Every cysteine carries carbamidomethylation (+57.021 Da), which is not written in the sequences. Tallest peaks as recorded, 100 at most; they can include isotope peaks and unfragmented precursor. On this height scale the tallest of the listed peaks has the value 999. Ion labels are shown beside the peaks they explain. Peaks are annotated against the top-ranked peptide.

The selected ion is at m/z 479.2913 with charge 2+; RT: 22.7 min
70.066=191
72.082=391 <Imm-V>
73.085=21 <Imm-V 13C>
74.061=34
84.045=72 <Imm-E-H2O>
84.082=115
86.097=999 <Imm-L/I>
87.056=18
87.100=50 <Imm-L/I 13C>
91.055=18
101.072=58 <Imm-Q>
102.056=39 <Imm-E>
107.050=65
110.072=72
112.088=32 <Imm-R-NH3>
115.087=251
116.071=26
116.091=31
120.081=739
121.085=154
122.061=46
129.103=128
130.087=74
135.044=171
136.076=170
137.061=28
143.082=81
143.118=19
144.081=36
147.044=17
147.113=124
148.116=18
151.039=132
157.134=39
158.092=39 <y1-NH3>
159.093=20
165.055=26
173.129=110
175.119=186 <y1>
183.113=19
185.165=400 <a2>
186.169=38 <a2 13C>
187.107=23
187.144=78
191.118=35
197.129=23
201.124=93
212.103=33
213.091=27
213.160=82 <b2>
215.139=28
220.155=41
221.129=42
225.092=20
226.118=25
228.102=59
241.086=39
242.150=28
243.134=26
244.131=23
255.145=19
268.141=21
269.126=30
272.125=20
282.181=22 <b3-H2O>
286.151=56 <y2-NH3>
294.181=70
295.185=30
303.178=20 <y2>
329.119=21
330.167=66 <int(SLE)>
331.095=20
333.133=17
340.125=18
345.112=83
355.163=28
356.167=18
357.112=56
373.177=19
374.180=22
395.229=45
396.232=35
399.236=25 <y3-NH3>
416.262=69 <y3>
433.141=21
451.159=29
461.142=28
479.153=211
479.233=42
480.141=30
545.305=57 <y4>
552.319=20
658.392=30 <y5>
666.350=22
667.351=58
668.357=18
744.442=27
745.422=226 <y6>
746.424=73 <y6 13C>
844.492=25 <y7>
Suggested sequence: LVSLELQR 0.99
Modifications: none
Molecular formula: C42H76N12O13
Calculated mass: 956.5655 Da
Mass error: +2.7 ppm
Matched intensity: 40%
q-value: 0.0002
Protein: Adenylate cyclase (CYR1, P08678)
Protein's organism: Saccharomyces cerevisiae
Precursor neutral mass: 956.568 Da

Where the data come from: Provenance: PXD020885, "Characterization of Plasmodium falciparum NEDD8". The biological material was derived from Saccharomyces cerevisiae. Sample conditions: strain: BY4741; material: anti-HA immunoprecipitate of cell lysate; genotype: rub1 deletion expressing HA-tagged P. falciparum NEDD8; treatment: anti-HA immunoprecipitation; medium: YPD; extract: in-gel tryptic digest. Cleaved with trypsin. For these measurements the instrument was Q Exactive HF and fragmentation was done by HCD.